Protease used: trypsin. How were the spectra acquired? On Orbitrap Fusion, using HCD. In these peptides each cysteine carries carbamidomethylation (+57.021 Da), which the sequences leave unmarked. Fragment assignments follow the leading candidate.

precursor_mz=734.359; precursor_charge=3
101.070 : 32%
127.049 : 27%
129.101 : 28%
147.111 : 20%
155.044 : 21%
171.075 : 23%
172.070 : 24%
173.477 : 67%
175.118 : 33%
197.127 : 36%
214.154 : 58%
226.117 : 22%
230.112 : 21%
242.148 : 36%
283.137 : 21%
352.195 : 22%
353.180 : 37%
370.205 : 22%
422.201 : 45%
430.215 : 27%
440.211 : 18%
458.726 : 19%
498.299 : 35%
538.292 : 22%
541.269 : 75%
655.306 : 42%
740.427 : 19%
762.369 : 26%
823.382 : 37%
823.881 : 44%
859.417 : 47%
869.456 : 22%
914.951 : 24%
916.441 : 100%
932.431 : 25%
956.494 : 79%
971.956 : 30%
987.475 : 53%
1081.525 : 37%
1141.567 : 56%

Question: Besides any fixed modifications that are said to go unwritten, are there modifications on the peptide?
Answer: No modification to report.

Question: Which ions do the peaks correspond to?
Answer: 147.111 -> y1 +K | 498.299 -> y4 +THL | 740.427 -> y6 +EI | 869.456 -> y7 +E | 956.494 -> y8 +S | 1141.567 -> y10 +GQ | 823.382 -> y15^2 | 916.441 -> y17^2 +SV | 242.148 -> b2 +QL | 370.205 -> b3 +Q | 932.431 -> b9 | 129.101 -> y1-18 | 971.956 -> y18-17^2 | 352.195 -> b3-18 | 353.180 -> b3-17 | 440.211 -> b4-17 | 538.292 -> b5-18 | 101.070 -> a1 | 214.154 -> a2 | 823.881 -> y15^2+i

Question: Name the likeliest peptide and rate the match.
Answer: QLQSVSSDSQGQSEEITHLK
P(correct): 0.99

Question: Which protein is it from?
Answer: Ribosome-binding protein 1 (H4Q32_009392, A0ABQ8M6X8), residues 1049 to 1068.

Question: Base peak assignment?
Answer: mz=916.441; ion=y17^2; description=the last 17 residues (SVSSDSQGQSEEITHLK), charge 2+